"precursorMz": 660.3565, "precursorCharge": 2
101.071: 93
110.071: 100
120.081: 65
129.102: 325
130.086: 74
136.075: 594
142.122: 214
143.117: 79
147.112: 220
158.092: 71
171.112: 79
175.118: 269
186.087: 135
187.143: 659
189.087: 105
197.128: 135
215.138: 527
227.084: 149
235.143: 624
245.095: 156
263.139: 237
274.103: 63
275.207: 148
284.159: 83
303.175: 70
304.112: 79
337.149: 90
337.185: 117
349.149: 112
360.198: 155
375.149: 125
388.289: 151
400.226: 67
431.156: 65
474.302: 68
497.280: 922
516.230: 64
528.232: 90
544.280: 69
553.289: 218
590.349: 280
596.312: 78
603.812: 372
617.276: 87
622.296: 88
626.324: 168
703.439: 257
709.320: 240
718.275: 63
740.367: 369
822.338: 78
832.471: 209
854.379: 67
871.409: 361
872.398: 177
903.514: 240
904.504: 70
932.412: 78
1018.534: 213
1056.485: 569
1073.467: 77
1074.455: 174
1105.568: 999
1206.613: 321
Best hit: ITSDAEISDIKK [0.99]
Modifications: none | Elemental formula: C56H98N14O22 | Theoretical neutral mass: 1318.6980 Da | Matched intensity: 45% | Neutral mass: 1318.698 Da
Fragment annotation: y1-H2O = 129.102, y1-NH3 = 130.086, y1 = 147.112, a2 = 187.143, internal-TS = 189.087, b2-H2O = 197.128, b2 = 215.138, internal-SDA = 274.103, y2 = 275.207, b3-H2O = 284.159, internal-TSD = 304.112, internal-TSDA = 375.149, y3 = 388.289, y10-H2O++ = 544.280, y10++ = 553.289, y5 = 590.349, y11++ = 603.812, b6 = 617.276, y6 = 703.439, y7 = 832.471, y8 = 903.514, b9 = 932.412, y9 = 1018.534, y10 = 1105.568, y11 = 1206.613

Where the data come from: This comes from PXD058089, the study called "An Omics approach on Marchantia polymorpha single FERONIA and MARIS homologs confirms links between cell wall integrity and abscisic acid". Species sampled: Marchantia polymorpha. Sample conditions: run type: fraction series; material: thallus with rhizoids; pooled conditions: Tak-1, Tak-2, Mpfer-1, Mpmri-1; extract: strong cation exchange fractionation; fraction: SCX fraction 6. Protease: trypsin. Measured on Q Exactive Plus (HCD).